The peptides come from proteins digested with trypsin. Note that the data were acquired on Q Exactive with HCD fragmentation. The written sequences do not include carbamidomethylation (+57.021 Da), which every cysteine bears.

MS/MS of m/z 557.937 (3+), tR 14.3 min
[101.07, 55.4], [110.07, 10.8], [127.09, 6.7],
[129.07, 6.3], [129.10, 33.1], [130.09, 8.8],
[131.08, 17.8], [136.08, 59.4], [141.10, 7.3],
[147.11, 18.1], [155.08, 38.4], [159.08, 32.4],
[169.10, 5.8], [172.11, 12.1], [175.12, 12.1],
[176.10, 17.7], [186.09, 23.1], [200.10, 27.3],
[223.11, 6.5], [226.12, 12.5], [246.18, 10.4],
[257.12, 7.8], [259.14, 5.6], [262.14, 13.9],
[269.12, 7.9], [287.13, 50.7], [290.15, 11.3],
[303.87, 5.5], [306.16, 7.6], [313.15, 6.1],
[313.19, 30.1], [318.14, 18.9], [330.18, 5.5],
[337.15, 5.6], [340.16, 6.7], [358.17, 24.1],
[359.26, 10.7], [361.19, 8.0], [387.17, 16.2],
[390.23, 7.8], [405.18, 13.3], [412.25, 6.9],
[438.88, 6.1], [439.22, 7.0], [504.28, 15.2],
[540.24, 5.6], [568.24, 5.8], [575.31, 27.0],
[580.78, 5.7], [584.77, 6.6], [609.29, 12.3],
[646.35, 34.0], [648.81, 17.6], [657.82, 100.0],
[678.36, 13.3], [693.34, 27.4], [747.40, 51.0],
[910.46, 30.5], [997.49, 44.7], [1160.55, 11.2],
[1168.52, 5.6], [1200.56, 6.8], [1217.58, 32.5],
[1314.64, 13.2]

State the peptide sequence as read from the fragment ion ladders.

The neutral mass is 1670.789 Da for the 3+ precursor at m/z 557.937.

y ions in order from the C-terminus, measured from water plus a proton (19.018):
y1 147.11: +128.09 = K
y2 262.14: +115.03 = a mass that would fit D
y3 390.23: +128.09 = K
y4 504.28: +114.05 = N
y5 575.31: +71.03 = A
y6 646.35: +71.04 = A
y7 747.40: +101.05 = T
y8 910.46: +163.06 = Y
y9 997.49: +87.03 = S
y10 1160.55: +163.06 = Y
y11 1217.58: +57.03 = G
y12 1314.64: +97.06 = P
Delta (MH+ - last y): 357.16 = residues left unassigned

b series, read from the N-terminus, beginning at a proton (1.007):
b2 159.08: +158.07 = a gap that could be A + S, or G + T
b3 287.13: +128.05 = Q
b4 358.17: +71.04 = A
b 1168.52: +810.35 = residues left unassigned

Putting the steps together: <158.07>QAPGYSYTAANK<115.03>K. This is not a full sequence.

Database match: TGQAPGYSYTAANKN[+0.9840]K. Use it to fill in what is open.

158.07: TG, 158.069 by calculation
115.03: N[+0.9840], 115.027 by calculation
Calculated mass 1670.790 Da; observed 1670.789 Da.

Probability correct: 99%
Peak labels: y1 (147.11), y2 (262.14), y3 (390.23), y4 (504.28), y5 (575.31), y6 (646.35), y7 (747.40), y8 (910.46), y9 (997.49), y10 (1160.55), y10++ (580.78), y11 (1217.58), y11++ (609.29), y12 (1314.64), y12++ (657.82), y13++ (693.34), b2 (159.08), b3 (287.13), b4 (358.17), b12 (1168.52), y1-H2O (129.10), y1-NH3 (130.09), y11-NH3 (1200.56), y12-H2O++ (648.81), b3-H2O (269.12), b4-H2O (340.16), a2 (131.08), a3 (259.14), a4 (330.18), int PG-CO (127.09), int AP-CO (141.10), int PG (155.08), int AP (169.10), int QA-CO (172.11), int GQ (186.09), int QA (200.10), int APG (226.12), int GQA (257.12), int PGY (318.14), int PGYS (405.18), int PGYSY (568.24), imm(Q) (101.07), imm(Y) (136.08)